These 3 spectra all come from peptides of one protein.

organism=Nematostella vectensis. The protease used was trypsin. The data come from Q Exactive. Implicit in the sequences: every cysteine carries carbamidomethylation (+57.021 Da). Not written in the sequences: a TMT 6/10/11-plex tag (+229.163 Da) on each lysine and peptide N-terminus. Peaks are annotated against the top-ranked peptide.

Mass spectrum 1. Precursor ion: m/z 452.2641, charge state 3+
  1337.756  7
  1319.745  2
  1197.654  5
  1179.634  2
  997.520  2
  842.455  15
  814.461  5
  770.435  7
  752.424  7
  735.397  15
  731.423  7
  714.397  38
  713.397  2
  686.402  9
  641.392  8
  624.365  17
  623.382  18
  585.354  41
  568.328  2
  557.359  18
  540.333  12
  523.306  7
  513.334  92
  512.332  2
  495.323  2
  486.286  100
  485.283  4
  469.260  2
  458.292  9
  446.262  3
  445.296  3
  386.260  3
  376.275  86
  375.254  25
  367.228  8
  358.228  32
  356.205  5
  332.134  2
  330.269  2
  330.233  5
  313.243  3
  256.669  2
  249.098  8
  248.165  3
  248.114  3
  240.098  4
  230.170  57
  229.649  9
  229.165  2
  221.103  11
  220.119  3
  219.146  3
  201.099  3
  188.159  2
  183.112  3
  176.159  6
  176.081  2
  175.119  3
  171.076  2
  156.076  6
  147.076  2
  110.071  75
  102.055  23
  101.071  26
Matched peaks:
  486.286 b_2
  513.334 y_2
  376.275 y_1
  110.071 imm. H
  230.170 tag ion
  585.354 b_3
  714.397 b_4
  358.228 b_1
  101.071 imm. Q
  102.055 imm. E
  557.359 a_3
  623.382 y_3-H2O
  624.365 y_3-NH3
  842.455 b_5
  686.402 a_4
  458.292 a_2
  641.392 y_3
  752.424 y_4-H2O
  770.435 y_4
  330.233 a_1
  814.461 a_5
  446.262 precursor-H2O+++
  568.328 b_3-NH3
  495.323 y_2-H2O
  469.260 b_2-NH3
Top hit: QQVEQHK (fairly confident)

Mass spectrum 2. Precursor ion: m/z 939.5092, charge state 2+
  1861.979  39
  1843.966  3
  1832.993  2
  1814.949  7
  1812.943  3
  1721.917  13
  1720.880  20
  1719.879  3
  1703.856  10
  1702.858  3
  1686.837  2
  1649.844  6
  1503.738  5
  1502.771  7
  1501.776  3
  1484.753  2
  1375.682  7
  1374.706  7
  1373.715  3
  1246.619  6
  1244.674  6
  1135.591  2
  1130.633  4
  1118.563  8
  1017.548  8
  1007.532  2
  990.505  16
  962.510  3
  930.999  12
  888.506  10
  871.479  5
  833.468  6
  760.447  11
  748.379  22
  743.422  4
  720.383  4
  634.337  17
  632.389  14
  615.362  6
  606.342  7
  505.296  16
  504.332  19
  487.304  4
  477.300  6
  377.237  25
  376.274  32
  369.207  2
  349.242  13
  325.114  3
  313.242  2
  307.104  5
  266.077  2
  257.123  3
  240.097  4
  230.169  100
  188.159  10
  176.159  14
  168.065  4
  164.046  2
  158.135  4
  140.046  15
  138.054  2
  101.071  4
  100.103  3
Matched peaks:
  230.169 tag ion
  376.274 y_1
  377.237 b_1
  748.379 b_4
  504.332 y_2
  634.337 b_3
  505.296 b_2
  990.505 b_6
  632.389 y_3
  349.242 a_1
  930.999 precursor-NH3++
  760.447 y_4
  888.506 y_5
  1017.548 y_6
  1118.563 b_7
  606.342 a_3
  477.300 a_2
  1246.619 b_8
  1244.674 y_8
  615.362 y_3-NH3
  871.479 y_5-NH3
  743.422 y_4-NH3
  487.304 y_2-NH3
  1130.633 y_7
  101.071 imm. Q
  720.383 a_4
  257.123 internal QQ
  1373.715 y_9
  962.510 a_6
  1501.776 y_10
Top hit: FQENLEQQQQK (confident)

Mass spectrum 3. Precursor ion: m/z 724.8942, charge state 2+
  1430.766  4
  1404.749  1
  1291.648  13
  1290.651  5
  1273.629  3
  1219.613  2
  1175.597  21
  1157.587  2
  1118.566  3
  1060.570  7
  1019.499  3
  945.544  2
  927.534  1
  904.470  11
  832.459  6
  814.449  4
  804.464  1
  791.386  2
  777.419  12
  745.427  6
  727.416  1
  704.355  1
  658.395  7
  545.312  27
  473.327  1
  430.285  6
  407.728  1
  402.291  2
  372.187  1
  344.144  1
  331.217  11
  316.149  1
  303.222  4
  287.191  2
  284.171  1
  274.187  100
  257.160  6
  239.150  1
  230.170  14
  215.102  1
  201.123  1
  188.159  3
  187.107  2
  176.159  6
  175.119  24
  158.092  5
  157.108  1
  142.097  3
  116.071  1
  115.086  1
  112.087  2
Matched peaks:
  274.187 y_2
  545.312 b_3
  175.119 y_1
  1175.597 b_9
  230.170 tag ion
  331.217 b_1
  904.470 y_8
  658.395 b_4
  1060.570 b_8
  832.459 b_6
  745.427 b_5
  257.160 y_2-NH3
  430.285 b_2
  158.092 y_1-NH3
  303.222 a_1
  814.449 b_6-H2O
  1019.499 y_9
  1118.566 y_10
  791.386 y_7
  402.291 a_2
  1157.587 b_9-H2O
  112.087 imm. R-NH3
  187.107 internal VD-CO
  945.544 b_7
  727.416 b_5-H2O
  316.149 internal DLS
  201.123 internal LS
  372.187 y_3-NH3
  215.102 internal VD
  344.144 internal LDD
  927.534 b_7-H2O
  704.355 y_6
  804.464 a_6
  157.108 y_1-H2O
Top hit: TVDLSSLDDVR (confident)

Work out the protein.
Calponin-homology (CH) domain-containing protein (NEMVEDRAFT_v1g105300, A7S5D1).

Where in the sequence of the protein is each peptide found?
QQVEQHK (429-435), FQENLEQQQQK (437-447), TVDLSSLDDVR (528-538).

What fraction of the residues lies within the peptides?
The covered part amounts to 29 of 549 residues (5%).